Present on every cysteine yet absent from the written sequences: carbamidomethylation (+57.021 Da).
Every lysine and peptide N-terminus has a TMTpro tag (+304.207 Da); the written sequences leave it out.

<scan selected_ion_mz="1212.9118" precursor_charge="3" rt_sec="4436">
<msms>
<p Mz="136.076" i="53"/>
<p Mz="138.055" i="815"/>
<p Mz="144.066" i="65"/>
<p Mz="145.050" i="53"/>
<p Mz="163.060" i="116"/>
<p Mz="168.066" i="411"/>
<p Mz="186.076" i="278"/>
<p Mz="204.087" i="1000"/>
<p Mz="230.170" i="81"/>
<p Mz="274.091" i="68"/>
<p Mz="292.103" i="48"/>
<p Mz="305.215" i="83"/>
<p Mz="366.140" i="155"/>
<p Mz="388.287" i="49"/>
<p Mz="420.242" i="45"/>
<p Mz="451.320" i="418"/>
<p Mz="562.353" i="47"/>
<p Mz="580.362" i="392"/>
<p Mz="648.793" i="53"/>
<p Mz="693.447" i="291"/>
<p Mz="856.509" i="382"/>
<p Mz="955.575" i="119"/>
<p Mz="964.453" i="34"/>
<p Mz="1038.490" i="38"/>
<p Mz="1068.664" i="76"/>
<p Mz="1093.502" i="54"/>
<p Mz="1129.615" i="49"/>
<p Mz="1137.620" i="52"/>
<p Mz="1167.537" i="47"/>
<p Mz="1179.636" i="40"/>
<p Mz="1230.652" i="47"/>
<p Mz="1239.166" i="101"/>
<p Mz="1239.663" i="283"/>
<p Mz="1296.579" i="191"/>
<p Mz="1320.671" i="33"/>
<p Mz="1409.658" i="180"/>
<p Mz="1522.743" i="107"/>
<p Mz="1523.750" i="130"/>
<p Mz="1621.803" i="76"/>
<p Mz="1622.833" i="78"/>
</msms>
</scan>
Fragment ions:
* 451.32 = y1 +K
* 580.36 = y2 +E
* 693.45 = y3 +L
* 856.51 = y4 +Y
* 955.58 = y5 +V
* 1068.66 = y6 +L
* 420.24 = b1 +D
* 964.45 = b6
* 1093.50 = b7 +E
* 562.35 = y2-H2O
* 138.06 = ox HexNAc fragment
* 144.07 = ox HexNAc fragment
* 168.07 = ox HexNAc-2H2O
* 186.08 = ox HexNAc-H2O
* 204.09 = ox HexNAc
* 366.14 = ox HexHexNAc
* 1137.62 = Y0++
* 1239.17 = Y1++
* 136.08 = immonium Y
* 305.22 = cleaved tag
* 1239.66 = Y1++ iso1
First choice: DNATEEEILVYLEK with an N-glycan of about 1362 Da, composition not settled (prob. 0.90)
Measured neutral mass: 3635.714 Da

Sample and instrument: Sampled organism(s): Homo sapiens. Proteolysis was carried out with trypsin. Instrument used: Orbitrap Exploris 480. Fragmentation used: HCD.